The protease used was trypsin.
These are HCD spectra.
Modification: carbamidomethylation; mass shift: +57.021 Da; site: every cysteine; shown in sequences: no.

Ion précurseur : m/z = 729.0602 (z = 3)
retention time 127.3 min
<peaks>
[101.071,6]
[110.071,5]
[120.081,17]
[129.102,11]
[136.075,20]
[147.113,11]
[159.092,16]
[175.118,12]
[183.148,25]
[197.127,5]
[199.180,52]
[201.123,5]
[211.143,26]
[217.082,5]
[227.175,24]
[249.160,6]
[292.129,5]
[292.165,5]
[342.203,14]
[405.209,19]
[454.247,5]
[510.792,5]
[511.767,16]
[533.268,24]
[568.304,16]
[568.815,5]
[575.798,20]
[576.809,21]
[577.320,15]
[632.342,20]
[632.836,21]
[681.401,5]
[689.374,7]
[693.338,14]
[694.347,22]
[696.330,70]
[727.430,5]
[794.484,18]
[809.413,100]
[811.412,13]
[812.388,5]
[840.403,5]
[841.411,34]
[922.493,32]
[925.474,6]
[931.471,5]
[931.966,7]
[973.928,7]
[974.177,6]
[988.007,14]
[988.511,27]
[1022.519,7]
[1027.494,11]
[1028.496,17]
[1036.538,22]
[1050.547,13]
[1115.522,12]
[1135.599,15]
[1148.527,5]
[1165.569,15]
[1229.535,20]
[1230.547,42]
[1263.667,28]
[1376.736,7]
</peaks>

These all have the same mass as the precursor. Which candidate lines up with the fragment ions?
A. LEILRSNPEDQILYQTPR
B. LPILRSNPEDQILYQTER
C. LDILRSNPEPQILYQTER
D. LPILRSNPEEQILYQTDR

Select B (LPILRSNPEDQILYQTER).

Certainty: 0.99
Ion assignments: 175.118 [y1 +R]; 405.209 [y3 +TE]; 533.268 [y4 +Q]; 696.330 [y5 +Y]; 809.413 [y6 +L]; 922.493 [y7 +I]; 1050.547 [y8 +Q]; 1165.569 [y9 +D]; 931.471 [y15++]; 988.007 [y16++ +I]; 1036.538 [y17++ +P]; 211.143 [b2 +LP]; 794.484 [b7]; 510.792 [b9++ +PE]; 1135.599 [b10 +D]; 568.304 [b10++]; 1263.667 [b11 +Q]; 632.342 [b11++]; 1376.736 [b12 +I]; 183.148 [a2]; 199.180 [int. IL-CO]; 227.175 [int. IL]; 292.129 [int. YQ]; 681.401 [int. PILRSN]; 101.071 [imm. Q]; 136.075 [imm. Y]; 931.966 [y15++ isotope]; 988.511 [y16++ isotope]